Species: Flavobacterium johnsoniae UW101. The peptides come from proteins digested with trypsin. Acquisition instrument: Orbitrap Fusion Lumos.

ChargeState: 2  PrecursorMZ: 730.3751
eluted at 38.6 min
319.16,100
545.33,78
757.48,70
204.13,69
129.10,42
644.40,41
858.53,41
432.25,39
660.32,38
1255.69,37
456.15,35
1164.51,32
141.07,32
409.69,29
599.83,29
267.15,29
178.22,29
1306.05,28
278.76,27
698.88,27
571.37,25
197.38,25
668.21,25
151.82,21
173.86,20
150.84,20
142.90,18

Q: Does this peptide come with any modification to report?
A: Yes, as follows: oxidation on M2 and deamidation on N12.

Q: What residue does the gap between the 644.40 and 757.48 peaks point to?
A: It works out to 113.08, which fits leucine or isoleucine (L/I) (residue mass 113.08).

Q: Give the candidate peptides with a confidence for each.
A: GM[Oxidation]GPDQTLVLIN[Deamidated]GK [99%]

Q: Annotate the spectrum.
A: 319.16: y3, 545.33: y5, 757.48: y7, 204.13: y2, 129.10: y1-H2O, 644.40: y6, 858.53: y8, 432.25: y4, 1255.69: y12, 456.15: b5-H2O, 141.07: b2-CH4SO, 599.83: y11++

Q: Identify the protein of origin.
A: TonB-dependent receptor (Fjoh_2466, A5FH32), residues 167 to 180.

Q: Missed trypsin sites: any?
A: There are none.